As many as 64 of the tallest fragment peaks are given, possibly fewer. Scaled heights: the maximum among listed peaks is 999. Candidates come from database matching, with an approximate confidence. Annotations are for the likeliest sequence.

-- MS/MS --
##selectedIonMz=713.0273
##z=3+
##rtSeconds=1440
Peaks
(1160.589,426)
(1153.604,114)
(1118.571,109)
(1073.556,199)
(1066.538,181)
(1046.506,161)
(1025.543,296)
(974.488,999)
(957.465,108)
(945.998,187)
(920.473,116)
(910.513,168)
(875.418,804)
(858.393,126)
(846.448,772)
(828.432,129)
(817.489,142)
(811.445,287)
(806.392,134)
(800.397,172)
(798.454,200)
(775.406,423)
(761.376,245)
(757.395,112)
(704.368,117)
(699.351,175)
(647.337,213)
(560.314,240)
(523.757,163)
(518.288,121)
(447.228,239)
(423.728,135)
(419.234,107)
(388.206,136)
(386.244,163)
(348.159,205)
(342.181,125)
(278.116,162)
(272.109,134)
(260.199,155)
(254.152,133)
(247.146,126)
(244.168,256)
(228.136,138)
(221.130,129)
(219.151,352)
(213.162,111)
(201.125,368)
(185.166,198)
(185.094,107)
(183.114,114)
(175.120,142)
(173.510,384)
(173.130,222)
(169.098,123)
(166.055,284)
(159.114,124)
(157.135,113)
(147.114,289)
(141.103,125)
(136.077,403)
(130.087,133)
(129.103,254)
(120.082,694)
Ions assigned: 129.103 -> y1-H2O+ | 130.087 -> y1-NH3+ | 136.077 -> imm. Y | 147.114 -> y1+ | 173.130 -> internal LS-CO | 183.114 -> internal LS-H2O | 185.094 -> b2+ | 185.166 -> internal VL-CO | 201.125 -> internal LS | 213.162 -> internal VL | 260.199 -> y2+ | 348.159 -> b3+ | 419.234 -> a4+ | 447.228 -> b4+ | 518.288 -> y4+ | 560.314 -> b5+ | 704.368 -> b7+ | 757.395 -> b8-H2O+ | 761.376 -> y6+ | 775.406 -> b8+ | 828.432 -> b9-H2O+ | 846.448 -> b9+ | 858.393 -> y7-NH3+ | 875.418 -> y7+ | 957.465 -> y8-NH3+ | 974.488 -> y8+ | 1046.506 -> b11-H2O+ | 1073.556 -> y9+ | 1160.589 -> y10+
Suggested sequence: PSYVLSGAAMSVVNNEEELK, very high
Formula: C92H149N23O33S | Error: +9.0 ppm | Cleavages seen: 15 of 19 | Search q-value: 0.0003 | Protein: Carbamoyl phosphate synthase arginine-specific large chain (CPA2, P03965) | Neutral mass: 2136.060 Da | Order taken from the database: P1-S2, S6-G7, N15-E16

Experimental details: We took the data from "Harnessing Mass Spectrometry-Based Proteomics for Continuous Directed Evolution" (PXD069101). Origin (species): Saccharomyces cerevisiae. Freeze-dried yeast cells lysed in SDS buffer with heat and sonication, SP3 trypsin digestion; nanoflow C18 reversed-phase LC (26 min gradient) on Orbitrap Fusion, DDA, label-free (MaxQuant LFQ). Recorded for this sample: method: nano C18 LC, Orbitrap Fusion DDA, label-free. The protease used was trypsin. Fragmentation was done with HCD.